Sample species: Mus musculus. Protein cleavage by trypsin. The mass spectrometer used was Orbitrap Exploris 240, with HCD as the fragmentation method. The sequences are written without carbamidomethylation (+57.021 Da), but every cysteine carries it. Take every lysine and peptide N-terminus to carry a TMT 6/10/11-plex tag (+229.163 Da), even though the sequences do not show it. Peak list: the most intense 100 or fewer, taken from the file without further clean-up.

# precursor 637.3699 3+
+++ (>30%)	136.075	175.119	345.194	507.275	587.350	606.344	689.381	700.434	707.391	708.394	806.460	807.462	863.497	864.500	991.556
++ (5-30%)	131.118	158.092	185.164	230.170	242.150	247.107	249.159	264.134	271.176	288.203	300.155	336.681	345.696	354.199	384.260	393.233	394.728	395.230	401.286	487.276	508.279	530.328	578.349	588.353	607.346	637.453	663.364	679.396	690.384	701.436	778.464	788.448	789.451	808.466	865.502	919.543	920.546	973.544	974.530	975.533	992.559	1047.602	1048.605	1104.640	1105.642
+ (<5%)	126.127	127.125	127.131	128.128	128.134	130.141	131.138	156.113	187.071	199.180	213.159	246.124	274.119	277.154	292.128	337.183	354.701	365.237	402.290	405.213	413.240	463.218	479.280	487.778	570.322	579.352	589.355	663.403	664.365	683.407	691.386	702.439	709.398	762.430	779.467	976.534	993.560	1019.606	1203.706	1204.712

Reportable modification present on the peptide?
No, nothing to report.

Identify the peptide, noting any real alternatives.
YNVTVIQYIGELLR
Reliability: near certain, 99%
Alternative assignments: nothing close

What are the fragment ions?
y(1) 175.12
y(2) 288.20
y(3) 401.29
y(4) 530.33
y(5) 587.35
y(6) 700.43
y(7) 863.50
y(8) 991.56
y(9) 1104.64
y(10) 1203.71
b(1) 393.23
b(2) 507.28
b(3) 606.34
b(4) 707.39
b(5) 806.46
b(6) 919.54
b(7) 1047.60
y(1)-NH3 158.09
y(2)-NH3 271.18
y(3)-NH3 384.26
y(5)-NH3 570.32
y(6)-NH3 683.41
y(8)-H2O 973.54
y(8)-NH3 974.53
y(8)-H2O(2+) 487.28
b(4)-H2O 689.38
b(5)-H2O 788.45
a(1) 365.24
a(2) 479.28
a(3) 578.35
a(4) 679.40
a(5) 778.46
a(7) 1019.61
int VI-CO 185.16
int GE 187.07
int VI 213.16
int IQ 242.15
int YI-CO 249.16
int QY-CO 264.13
int YI 277.15
int QY 292.13
int IGE 300.16
int IQY 405.21
int IGEL 413.24
int YIGE 463.22
imm Y 136.08
whole tag 230.17
reporter ion 126.13
reporter ion 127.13
reporter ion 127.13
reporter ion 128.13
reporter ion 128.13
reporter ion 130.14
reporter ion 131.14
y(3) M+1 402.29
y(8)-H2O(2+) M+1 487.78
b(2) M+1 508.28
a(3) M+1 579.35
y(5) M+1 588.35
y(5) M+2 589.36
b(3) M+1 607.35
b(4)-H2O M+1 690.38
b(4)-H2O M+2 691.39
y(6) M+1 701.44
y(6) M+2 702.44
b(4) M+1 708.39
b(4) M+2 709.40
a(5) M+1 779.47
b(5)-H2O M+1 789.45
b(5) M+1 807.46
b(5) M+2 808.47
y(7) M+1 864.50
y(7) M+2 865.50
b(6) M+1 920.55
y(8)-NH3 M+1 975.53
y(8)-NH3 M+2 976.53
y(8) M+1 992.56
y(8) M+2 993.56
b(7) M+1 1048.61
y(9) M+1 1105.64
y(10) M+1 1204.71

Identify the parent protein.
Long-chain fatty acid transport protein 2 (Slc27a2, O35488), residues 304 to 317.

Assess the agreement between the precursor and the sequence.
The calculated value is m/z 637.3698, and the resulting error is +0.1 ppm.